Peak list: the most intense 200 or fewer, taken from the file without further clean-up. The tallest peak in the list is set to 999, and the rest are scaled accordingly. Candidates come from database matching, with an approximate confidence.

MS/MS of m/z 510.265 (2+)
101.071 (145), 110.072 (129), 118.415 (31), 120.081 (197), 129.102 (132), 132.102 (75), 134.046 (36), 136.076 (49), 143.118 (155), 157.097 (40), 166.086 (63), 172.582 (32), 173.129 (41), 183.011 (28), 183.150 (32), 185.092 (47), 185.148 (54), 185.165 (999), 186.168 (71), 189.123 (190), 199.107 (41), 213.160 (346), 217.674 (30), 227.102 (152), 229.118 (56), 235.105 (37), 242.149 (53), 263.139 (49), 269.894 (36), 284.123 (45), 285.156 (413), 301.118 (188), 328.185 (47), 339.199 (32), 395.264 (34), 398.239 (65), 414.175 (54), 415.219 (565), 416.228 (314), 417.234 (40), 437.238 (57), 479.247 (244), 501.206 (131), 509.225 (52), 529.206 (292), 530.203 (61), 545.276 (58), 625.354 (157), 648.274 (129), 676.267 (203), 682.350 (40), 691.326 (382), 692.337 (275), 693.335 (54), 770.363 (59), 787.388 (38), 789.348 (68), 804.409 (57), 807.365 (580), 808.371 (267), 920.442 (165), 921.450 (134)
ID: VLDFEHFL
Probability correct: 99%
Matched intensity: 44%
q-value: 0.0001
Protein: Myosin light polypeptide 6 (MYL6, P60660)
Residues: 64-71
Organism: Homo sapiens
Termini: one end was not made by the enzyme
Annotated peaks: y1 at 132.10, y3 at 416.23, y4 at 545.28, y6 at 807.37, y7 at 920.44, b2 at 213.16, b3 at 328.19, y6-H2O at 789.35, a2 at 185.17, int(FEH) at 414.18, int(DFEH) at 529.21, Imm-H at 110.07, Imm-F at 120.08, a2 M+1 at 186.17, y3 M+1 at 417.23, y6 M+1 at 808.37, y7 M+1 at 921.45

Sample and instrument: Organism of origin: Homo sapiens. Experimental condition: material: tracheal aspirate; clinical group: intubated premature infant with lung injury. The protease here was trypsin. Recorded with HCD fragmentation (instrument: Q Exactive).